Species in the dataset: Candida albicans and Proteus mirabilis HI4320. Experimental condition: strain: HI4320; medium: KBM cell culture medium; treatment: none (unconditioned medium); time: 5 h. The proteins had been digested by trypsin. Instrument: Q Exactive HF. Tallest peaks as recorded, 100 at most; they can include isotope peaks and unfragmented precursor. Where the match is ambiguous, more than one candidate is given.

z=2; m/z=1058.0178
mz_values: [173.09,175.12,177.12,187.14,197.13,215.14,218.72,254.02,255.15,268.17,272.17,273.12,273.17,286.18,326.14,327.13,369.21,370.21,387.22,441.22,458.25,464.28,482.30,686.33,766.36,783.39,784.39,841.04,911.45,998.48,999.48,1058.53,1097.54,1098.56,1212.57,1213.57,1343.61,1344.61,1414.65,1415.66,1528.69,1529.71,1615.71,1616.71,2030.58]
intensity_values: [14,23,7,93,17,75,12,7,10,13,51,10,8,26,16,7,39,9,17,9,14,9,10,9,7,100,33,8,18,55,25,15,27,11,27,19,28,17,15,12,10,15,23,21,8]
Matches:
1. TIATLSNAMDVSQPNNWPR, firm
Molecular formula: C90H143N27O30S | Theoretical neutral mass: 2114.0215 Da | Precursor error: -0.2 ppm | Intensity explained: 89% | Cleavages seen: 16 of 18 | Precursor neutral mass: 2114.021 Da | Residues the ladder does not order: T1-I2
Fragment matches:
m/z 173.09: internal AT
m/z 175.12: y(1)+
m/z 187.14: a(2)+
m/z 197.13: b(2)-H2O+
m/z 215.14: b(2)+
m/z 255.15: y(2)-NH3+
m/z 268.17: b(3)-H2O+
m/z 272.17: y(2)+
m/z 273.12: internal SNA
m/z 273.17: y(2)+ isotope
m/z 286.18: b(3)+
m/z 326.14: internal PNN
m/z 369.21: b(4)-H2O+
m/z 387.22: b(4)+
m/z 441.22: y(3)-NH3+
m/z 458.25: y(3)+
m/z 482.30: b(5)-H2O+
m/z 686.33: y(5)+
m/z 766.36: y(6)-NH3+
m/z 783.39: y(6)+
m/z 784.39: y(6)+ isotope
m/z 911.45: y(7)+
m/z 998.48: y(8)+
m/z 999.48: y(8)+ isotope
m/z 1097.54: y(9)+
m/z 1212.57: y(10)+
m/z 1213.57: y(10)+ isotope
m/z 1343.61: y(11)+
m/z 1344.61: y(11)+ isotope
m/z 1414.65: y(12)+
m/z 1415.66: y(12)+ isotope
m/z 1528.69: y(13)+
m/z 1615.71: y(14)+
m/z 1616.71: y(14)+ isotope